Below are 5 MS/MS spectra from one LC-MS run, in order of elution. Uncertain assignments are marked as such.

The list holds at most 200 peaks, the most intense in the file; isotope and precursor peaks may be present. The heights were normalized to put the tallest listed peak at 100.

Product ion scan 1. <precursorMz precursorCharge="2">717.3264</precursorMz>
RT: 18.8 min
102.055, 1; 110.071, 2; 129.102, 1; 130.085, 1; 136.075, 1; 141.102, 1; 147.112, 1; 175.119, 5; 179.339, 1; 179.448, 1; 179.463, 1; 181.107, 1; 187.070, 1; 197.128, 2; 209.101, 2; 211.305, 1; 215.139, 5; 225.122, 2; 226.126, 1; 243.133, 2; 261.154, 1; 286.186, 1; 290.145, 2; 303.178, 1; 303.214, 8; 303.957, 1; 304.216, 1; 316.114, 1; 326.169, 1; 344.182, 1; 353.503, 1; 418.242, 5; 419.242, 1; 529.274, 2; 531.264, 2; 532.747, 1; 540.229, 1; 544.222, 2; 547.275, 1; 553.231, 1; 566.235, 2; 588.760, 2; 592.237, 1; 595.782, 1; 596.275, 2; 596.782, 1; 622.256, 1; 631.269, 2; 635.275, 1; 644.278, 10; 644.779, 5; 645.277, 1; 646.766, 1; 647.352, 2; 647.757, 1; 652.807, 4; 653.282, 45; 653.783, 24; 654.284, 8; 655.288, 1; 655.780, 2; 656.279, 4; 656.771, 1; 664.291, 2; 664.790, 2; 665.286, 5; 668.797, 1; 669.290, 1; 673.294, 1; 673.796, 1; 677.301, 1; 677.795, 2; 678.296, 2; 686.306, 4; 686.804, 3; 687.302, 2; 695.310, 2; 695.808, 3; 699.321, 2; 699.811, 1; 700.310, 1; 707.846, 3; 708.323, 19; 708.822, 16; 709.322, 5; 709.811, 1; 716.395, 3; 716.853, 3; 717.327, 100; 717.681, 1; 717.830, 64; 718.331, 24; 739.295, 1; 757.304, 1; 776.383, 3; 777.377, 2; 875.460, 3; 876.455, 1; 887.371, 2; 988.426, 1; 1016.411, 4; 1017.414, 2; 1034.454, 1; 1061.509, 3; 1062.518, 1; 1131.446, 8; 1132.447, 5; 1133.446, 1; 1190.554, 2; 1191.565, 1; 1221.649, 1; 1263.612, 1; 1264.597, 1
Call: ELTYQTEEDRK and a sodium ion in place of a proton (+21.982 Da), position not fixed by the fragments
Conf.: 0.90
Fragment assignments:
a1	102.055
y1-18	129.102
y1-17	130.085
immonium Y	136.075
y1	147.112
a2	215.139
b2-18	225.122
b2-18 M+1	226.126
b2	243.133
y2-17	286.186
y2	303.214
y2 M+1	304.216
b3-18	326.169
b3	344.182
y3	418.242
y3 M+1	419.242
y4-18	529.274
y4	547.275
y9^2	596.275
y9^2 M+1	596.782
b10-18^2	635.275
b10^2	644.278
b10^2 M+1	644.779
b10^2 M+2	645.277
y10^2	652.807
precursor-18^2	708.323
precursor-18^2 M+1	708.822
precursor-18^2 M+2	709.322
precursor^2	717.327
precursor^2 M+1	717.830
precursor^2 M+2	718.331
b7	887.371
a8	988.426
b8	1016.411
b8 M+1	1017.414
b9	1131.446
b9 M+1	1132.447
b9 M+2	1133.446

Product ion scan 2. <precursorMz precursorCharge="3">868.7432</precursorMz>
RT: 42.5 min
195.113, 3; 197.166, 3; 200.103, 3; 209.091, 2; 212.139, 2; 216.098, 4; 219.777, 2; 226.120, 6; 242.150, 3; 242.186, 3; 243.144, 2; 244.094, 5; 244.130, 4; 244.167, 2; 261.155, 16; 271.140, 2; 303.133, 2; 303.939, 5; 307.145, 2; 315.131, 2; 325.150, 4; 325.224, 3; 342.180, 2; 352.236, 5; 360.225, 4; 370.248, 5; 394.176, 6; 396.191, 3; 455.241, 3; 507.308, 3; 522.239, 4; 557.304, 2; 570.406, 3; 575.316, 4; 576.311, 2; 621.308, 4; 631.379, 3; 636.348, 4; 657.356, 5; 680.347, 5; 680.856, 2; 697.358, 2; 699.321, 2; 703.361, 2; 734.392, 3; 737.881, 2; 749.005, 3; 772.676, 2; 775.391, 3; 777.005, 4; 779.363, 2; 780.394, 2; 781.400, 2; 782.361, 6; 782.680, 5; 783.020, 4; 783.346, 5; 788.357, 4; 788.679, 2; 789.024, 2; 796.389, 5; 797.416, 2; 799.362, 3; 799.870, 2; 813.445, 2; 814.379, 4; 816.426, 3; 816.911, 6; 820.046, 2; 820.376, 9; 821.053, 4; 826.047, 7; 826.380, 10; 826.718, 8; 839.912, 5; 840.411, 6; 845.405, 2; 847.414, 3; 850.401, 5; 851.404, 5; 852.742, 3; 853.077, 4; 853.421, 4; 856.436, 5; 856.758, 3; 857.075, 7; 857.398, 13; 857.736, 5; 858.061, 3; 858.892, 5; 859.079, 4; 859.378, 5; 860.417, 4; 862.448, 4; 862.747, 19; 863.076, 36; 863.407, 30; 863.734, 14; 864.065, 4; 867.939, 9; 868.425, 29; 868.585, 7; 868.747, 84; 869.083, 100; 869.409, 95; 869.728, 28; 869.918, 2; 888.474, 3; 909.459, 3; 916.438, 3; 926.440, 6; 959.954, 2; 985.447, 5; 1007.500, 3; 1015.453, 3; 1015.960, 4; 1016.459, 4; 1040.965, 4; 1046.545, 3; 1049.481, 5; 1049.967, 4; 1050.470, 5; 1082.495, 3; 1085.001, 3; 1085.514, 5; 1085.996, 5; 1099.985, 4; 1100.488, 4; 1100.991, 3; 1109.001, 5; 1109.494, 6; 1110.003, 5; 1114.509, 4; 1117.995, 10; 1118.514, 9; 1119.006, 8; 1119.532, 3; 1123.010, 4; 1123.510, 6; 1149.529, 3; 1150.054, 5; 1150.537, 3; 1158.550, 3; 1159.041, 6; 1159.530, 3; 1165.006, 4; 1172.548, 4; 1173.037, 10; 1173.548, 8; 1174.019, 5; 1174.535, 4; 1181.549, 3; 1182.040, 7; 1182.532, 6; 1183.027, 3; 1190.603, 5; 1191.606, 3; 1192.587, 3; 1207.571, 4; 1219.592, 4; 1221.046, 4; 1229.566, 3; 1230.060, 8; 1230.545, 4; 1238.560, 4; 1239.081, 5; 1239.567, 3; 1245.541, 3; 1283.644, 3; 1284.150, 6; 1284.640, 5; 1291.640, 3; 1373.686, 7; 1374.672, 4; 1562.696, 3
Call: KIQHELEEAEERADIAESQVNK with a calcium ion in place of two protons (+37.947 Da) (unlocalised)
Conf.: 0.45
Alternative assignments: KLQHELEEAEERADIAESQVNK + a calcium ion in place of two protons (+37.947 Da) (site open) [0.45]
Mass alone cannot separate the I and L versions.
Fragment assignments, taking the likeliest candidate:
b2	242.186
y2-18	243.144
y2-17	244.130
y2	261.155
internal QVN	342.180
b3-18	352.236
y3	360.225
b3	370.248
b4	507.308
y5-18	557.304
y5	575.316
b5	636.348
y12^2	680.347
y7	775.391
y20^3	788.357
y14^2	799.362
y14^2 M+1	799.870
y21^3	826.047
y21^3 M+1	826.380
y21^3 M+2	826.718
b14^2	858.892
precursor-18^3	862.747
precursor-17^3	863.076
precursor-17^3 M+1	863.407
precursor-17^3 M+2	863.734
precursor-17^3 M+3	864.065
precursor^3	868.747
precursor^3 M+1	869.083
y8	888.474
b8	1007.500
b17^2	1015.453
b17^2 M+1	1015.960
b17^2 M+2	1016.459
y18-17^2	1040.965
y18^2	1049.481
b18-18^2	1049.967
b18-18^2 M+1	1050.470
y19-18^2	1109.001
y19-18^2 M+1	1109.494
y19-18^2 M+2	1110.003
b19-17^2	1114.509
y19^2	1117.995
b19^2	1123.010
b19^2 M+1	1123.510
b20^2	1172.548
y20-18^2	1173.037
y20-18^2 M+1	1173.548
y20^2	1182.040
y20^2 M+1	1182.532
y20^2 M+2	1183.027
b21-17^2	1221.046
b21^2	1229.566
y21-17^2	1230.060
y21^2	1238.560
b10	1245.541

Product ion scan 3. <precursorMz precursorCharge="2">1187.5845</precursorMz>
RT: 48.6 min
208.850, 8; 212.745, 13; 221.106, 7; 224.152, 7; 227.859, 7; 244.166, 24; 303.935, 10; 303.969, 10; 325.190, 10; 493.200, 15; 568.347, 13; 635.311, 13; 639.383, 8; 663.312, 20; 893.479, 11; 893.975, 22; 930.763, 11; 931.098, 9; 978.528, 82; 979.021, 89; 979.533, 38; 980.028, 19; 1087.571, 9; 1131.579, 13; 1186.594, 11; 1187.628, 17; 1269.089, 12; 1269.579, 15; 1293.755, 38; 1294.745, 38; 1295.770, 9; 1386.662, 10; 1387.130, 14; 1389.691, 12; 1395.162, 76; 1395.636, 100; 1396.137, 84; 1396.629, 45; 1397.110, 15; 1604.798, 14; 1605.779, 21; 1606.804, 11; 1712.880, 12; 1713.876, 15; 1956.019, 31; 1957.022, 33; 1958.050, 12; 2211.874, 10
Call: AEPATPAEAAQSDRHSLLEHSR as its M+1 isotope
Conf.: 0.50
Fragment assignments:
y8	978.528
y8 M+1	979.533
b14	1395.636
b14 M+1	1396.629
y14	1606.804

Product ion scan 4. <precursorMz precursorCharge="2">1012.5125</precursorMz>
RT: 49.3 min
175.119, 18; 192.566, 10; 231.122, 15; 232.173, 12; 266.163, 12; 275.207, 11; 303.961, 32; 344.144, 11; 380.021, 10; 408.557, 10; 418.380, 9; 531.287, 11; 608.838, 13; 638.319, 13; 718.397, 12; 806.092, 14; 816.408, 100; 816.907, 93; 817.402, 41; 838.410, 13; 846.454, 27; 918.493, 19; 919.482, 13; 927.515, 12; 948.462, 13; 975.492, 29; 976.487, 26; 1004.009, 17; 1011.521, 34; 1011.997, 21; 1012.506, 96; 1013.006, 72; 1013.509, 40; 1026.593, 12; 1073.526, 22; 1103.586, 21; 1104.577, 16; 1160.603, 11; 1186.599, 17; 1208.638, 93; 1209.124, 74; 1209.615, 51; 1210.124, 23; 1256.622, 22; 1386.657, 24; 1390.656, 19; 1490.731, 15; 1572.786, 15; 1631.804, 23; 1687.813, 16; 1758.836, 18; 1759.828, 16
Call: KHADSVAELGEQIDNLQ[Deamidated]R
Conf.: 0.50
Alternative assignments: KHADSVAELGEQIDN[Deamidated]LQR [0.45]
Too few site-determining ions to place the modification firmly.
Fragment assignments, taking the likeliest candidate:
y1	175.119
b2	266.163
y4	531.287
b6	638.319
b8	838.410
y17^2	948.462
precursor-17^2	1004.009
precursor^2	1012.506
precursor^2 M+1	1013.006
precursor^2 M+2	1013.509
y9	1073.526
y10	1186.599
y14	1572.786
y15	1687.813
y16	1758.836
y16 M+1	1759.828

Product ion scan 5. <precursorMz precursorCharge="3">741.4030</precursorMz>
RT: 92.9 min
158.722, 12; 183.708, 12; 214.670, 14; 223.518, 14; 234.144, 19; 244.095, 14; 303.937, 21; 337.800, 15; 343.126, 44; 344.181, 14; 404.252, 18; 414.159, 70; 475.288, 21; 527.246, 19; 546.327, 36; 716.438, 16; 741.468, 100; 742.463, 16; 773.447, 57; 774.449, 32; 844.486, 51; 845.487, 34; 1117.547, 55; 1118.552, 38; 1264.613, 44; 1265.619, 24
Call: TVQGERWKTTPYQVAAGISK as its M+2 isotope
Conf.: 0.90
Protein's organism: Mus musculus
Fragment assignments:
y2	234.144
y4	404.252
y5	475.288
y6	546.327
y8	773.447
y8 M+1	774.449

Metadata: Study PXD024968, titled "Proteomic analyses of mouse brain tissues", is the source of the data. The material is from Mus musculus. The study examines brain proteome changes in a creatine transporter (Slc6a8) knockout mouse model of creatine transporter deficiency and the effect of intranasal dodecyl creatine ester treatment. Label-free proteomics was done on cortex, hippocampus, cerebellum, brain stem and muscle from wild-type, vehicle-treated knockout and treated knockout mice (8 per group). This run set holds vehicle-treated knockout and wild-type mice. Proteolysis was carried out with trypsin. The spectra come from Q Exactive HF, and fragmentation was by HCD.